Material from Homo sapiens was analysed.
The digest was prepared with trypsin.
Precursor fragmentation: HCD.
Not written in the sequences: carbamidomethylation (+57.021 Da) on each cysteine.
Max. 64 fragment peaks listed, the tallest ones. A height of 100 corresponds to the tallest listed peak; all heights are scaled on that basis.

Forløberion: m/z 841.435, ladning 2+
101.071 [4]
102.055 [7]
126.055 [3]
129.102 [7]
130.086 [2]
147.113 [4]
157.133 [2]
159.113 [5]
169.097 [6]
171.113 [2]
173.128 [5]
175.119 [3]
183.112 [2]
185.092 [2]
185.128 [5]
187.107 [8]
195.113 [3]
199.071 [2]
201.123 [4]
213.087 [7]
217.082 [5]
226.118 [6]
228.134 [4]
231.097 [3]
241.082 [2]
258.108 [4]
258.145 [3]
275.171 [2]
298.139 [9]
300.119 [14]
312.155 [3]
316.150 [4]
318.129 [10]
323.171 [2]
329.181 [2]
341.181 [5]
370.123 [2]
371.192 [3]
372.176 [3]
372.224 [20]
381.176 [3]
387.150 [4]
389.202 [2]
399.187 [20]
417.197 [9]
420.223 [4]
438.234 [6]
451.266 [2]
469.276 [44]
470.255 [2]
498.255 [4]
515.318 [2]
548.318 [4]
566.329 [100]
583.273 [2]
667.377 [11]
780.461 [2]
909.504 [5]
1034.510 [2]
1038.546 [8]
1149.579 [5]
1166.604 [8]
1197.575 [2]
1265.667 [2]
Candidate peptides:
- VSETVQEELTPPPQK (0.99)
Modifications: none
Theoretical neutral mass: 1680.8570 Da
Intensity explained: 88%
Organism: Homo sapiens
Order not shown by the fragments: V1-S2
Explained peaks:
  101.071 Q immonium
  102.055 E immonium
  129.102 y1-H2O
  130.086 y1-NH3
  147.113 y1
  159.113 a2
  169.097 b2-H2O
  173.128 internal TV-CO
  183.112 internal TV-H2O
  187.107 b2
  195.113 internal PP
  199.071 internal SE-H2O
  201.123 internal TV
  213.087 internal ET-H2O
  217.082 internal SE
  226.118 internal PQ
  228.134 internal VQ
  231.097 internal ET
  258.108 internal QE
  258.145 y2-NH3
  275.171 y2
  298.139 b3-H2O
  300.119 internal SET-H2O
  316.150 b3
  318.129 internal SET
  323.171 internal PPQ
  329.181 internal TVQ
  372.176 internal EEL
  372.224 y3
  387.150 internal QEE
  389.202 a4
  399.187 b4-H2O
  417.197 b4
  420.223 internal PPPQ
  451.266 y4-H2O
  469.276 y4
  498.255 b5-H2O
  566.329 y5
  667.377 y6
  780.461 y7
  909.504 y8
  1038.546 y9
  1149.579 y10-NH3
  1166.604 y10
  1265.667 y11